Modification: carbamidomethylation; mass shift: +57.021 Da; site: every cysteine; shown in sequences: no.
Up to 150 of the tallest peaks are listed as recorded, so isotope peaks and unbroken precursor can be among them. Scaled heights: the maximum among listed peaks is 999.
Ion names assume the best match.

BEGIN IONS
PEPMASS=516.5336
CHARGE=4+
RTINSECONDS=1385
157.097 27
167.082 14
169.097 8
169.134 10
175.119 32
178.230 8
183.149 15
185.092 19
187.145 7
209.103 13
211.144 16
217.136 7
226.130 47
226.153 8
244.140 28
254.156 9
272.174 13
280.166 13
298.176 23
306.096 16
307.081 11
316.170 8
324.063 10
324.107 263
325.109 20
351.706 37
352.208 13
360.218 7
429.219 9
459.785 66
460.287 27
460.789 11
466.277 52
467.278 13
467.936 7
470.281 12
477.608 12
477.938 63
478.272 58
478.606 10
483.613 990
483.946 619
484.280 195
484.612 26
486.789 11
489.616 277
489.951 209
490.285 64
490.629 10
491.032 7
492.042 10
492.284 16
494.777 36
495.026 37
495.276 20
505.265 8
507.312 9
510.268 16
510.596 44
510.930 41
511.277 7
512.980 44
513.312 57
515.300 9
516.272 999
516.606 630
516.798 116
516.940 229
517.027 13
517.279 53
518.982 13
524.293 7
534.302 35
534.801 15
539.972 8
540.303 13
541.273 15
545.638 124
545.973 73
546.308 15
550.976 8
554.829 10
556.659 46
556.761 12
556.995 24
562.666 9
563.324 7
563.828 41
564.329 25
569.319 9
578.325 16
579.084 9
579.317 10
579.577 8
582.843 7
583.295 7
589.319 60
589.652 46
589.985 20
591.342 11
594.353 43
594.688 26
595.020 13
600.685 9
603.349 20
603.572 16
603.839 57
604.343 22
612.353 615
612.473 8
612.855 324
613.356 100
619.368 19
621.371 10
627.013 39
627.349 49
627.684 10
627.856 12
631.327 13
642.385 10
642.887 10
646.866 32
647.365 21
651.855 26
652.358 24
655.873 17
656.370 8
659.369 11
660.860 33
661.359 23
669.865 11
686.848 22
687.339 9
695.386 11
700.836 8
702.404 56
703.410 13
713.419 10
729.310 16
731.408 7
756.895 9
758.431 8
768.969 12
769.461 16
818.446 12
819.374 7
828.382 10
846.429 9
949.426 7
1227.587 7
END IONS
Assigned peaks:
| m/z | ion |
|---|---|
| 175.119 | y1 +R |
| 272.174 | y2 +P |
| 459.785 | y8++ |
| 669.865 | y11++ +PRS[+79.9663] |
| 545.638 | y14+++ +PAK |
| 589.319 | y15+++ +M |
| 627.013 | y16+++ +L |
| 659.369 | y17+++ +P |
| 494.777 | y17++++ |
| 185.092 | b2 +SP |
| 298.176 | b3 +L |
| 429.219 | b4 +M |
| 660.860 | y11-H2O++ |
| 768.969 | y14-H3PO4++ |
| 167.082 | b2-H2O |
| 280.166 | b3-H2O |
| 524.293 | b10-H3PO4++ |
| 157.097 | a2 |
| 492.042 | precursor-H3PO4++++ |
| 460.287 | y8++ isotope |
| 460.789 | y8++ 2nd isotope |
| 495.026 | y17++++ isotope |
| 495.276 | y17++++ 2nd isotope |
| 545.973 | y14+++ isotope |
| 546.308 | y14+++ 2nd isotope |
| 589.652 | y15+++ isotope |
| 589.985 | y15+++ 2nd isotope |
| 627.349 | y16+++ isotope |
| 627.684 | y16+++ 2nd isotope |
| 661.359 | y11-H2O++ isotope |
Proposed sequence: SPLMPAKPRS[+79.9663]PPRPAKPR - very high
Modified residues: phosphorylation on S10 | Molecular formula: C88H152N29O24PS | Intensity explained: 11% | Backbone bonds with an ion: 8 of 17 | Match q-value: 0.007 | Species: Mus musculus

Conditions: Sample organism: Mus musculus. Sample details: strain: C57; material: sensorimotor cortex homogenate; treatment: alpha-synuclein preformed fibrils; time: 3 months post-injection; extract: phosphopeptide enrichment (PolyMAC). Digest: trypsin. The instrument was Orbitrap Fusion Lumos, and the fragmentation method was HCD.